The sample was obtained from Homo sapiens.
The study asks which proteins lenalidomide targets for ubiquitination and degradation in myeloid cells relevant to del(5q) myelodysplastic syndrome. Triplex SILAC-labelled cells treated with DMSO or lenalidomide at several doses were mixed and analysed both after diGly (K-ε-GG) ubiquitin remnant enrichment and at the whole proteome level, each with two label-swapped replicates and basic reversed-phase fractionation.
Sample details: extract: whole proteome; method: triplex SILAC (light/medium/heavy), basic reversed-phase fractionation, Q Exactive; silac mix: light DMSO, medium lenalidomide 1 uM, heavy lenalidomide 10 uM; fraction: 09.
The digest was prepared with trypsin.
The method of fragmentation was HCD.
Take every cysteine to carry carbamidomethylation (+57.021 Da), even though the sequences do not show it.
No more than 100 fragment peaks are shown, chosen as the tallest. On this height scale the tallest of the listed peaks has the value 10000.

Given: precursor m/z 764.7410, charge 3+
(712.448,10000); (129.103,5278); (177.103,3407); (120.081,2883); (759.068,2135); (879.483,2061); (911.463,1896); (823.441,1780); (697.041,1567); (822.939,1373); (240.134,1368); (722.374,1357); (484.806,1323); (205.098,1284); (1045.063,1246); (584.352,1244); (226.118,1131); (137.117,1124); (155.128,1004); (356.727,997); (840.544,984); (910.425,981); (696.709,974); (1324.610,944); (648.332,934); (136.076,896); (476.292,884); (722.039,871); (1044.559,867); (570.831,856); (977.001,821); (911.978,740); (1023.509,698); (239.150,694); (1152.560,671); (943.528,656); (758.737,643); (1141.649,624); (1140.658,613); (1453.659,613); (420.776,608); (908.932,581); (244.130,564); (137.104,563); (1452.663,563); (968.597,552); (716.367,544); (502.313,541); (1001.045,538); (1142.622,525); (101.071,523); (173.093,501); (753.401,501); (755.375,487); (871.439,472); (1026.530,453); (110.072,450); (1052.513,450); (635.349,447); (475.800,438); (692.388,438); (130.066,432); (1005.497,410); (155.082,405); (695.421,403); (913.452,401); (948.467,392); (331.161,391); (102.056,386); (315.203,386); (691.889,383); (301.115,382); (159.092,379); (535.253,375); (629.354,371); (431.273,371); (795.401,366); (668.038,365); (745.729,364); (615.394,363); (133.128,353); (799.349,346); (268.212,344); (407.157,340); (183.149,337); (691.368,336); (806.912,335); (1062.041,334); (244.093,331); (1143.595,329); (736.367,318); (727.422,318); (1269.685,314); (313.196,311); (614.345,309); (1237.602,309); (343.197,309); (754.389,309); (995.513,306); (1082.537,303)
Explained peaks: 431.27 (y3) | 502.31 (y4) | 615.39 (y5) | 712.45 (y6) | 356.73 (y6(2+)) | 840.54 (y7) | 420.78 (y7(2+)) | 968.60 (y8) | 484.81 (y8(2+)) | 1140.66 (y10) | 570.83 (y10(2+)) | 1269.69 (y11) | 635.35 (y11(2+)) | 691.89 (y12(2+)) | 822.94 (y14(2+)) | 879.48 (y15(2+)) | 943.53 (y16(2+)) | 1001.05 (y17(2+)) | 1044.56 (y18(2+)) | 696.71 (y18(3+)) | 745.73 (y19(3+)) | 205.10 (b2) | 407.16 (b4) | 535.25 (b5) | 648.33 (b6) | 910.43 (b8) | 1023.51 (b9) | 1152.56 (b10) | 1324.61 (b12) | 1452.66 (b13) | 995.51 (b18(2+)) | 129.10 (y1-H2O) | 695.42 (y6-NH3) | 476.29 (y8-NH3(2+)) | 1005.50 (b9-H2O) | 177.10 (a2) | 758.74 (p-H2O(3+)) | 759.07 (p-NH3(3+)) | 244.09 (internal-DQ) | 244.13 (internal-DK) | 301.12 (internal-GDQ) | 331.16 (internal-SDK) | 101.07 (immonium Q) | 102.06 (immonium E) | 120.08 (immonium F) | 692.39 (y12(2+) iso1) | 697.04 (y18(3+) iso1) | 823.44 (y14(2+) iso1) | 1045.06 (y18(2+) iso1) | 1453.66 (b13 iso1)
Ranking: {"GFSDKLDFLEGDQKPLAQRK": 0.99}
Modified residues: none | Molecular formula: C102H162N28O32 | Precursor error: +4.4 ppm | Intensity explained: 67% | Protein: Probable rRNA-processing protein EBP2 (EBNA1BP2, Q99848) | Protein positions: 205-224 | Species: Homo sapiens | Precursor neutral mass: 2291.201 Da | Stretches of unproven order: D7-F8, G11-D12, R19-K20